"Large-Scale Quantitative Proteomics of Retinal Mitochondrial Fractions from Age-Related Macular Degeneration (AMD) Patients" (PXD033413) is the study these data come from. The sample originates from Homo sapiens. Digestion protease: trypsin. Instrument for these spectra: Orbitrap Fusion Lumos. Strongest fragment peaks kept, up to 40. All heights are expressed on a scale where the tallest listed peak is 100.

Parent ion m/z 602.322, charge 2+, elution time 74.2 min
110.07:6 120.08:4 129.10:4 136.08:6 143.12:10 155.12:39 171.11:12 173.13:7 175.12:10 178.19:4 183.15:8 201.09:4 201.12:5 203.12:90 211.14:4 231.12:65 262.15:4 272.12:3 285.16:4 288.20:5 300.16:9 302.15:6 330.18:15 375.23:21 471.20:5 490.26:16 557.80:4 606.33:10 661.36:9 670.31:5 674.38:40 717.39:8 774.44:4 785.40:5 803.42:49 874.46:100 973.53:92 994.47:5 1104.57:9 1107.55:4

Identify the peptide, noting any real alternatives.
VMVAEALDISR - 99%

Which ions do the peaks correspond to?
143.12 (VA-CO internal), 171.11 (VA internal), 173.13 (IS-CO internal), 175.12 (y1), 201.09 (AE internal), 201.12 (IS internal), 203.12 (a2), 231.12 (b2), 262.15 (y2), 272.12 (AEA internal), 300.16 (VAE internal), 302.15 (MVA internal), 330.18 (b3), 375.23 (y3), 490.26 (y4), 674.38 (y6), 803.42 (y7), 874.46 (y8), 973.53 (y9), 1104.57 (y10)

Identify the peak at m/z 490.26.
That's y4 at m/z 490.26, in other words the last 4 residues (DISR), charge 1+.

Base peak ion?
Ion y8 is the peak at m/z 874.46: the last 8 residues (AEALDISR), charge 1+.

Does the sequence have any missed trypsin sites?
None were missed.

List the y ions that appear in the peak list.
y1, y2, y3, y4, y6, y7, y8, y9 and y10.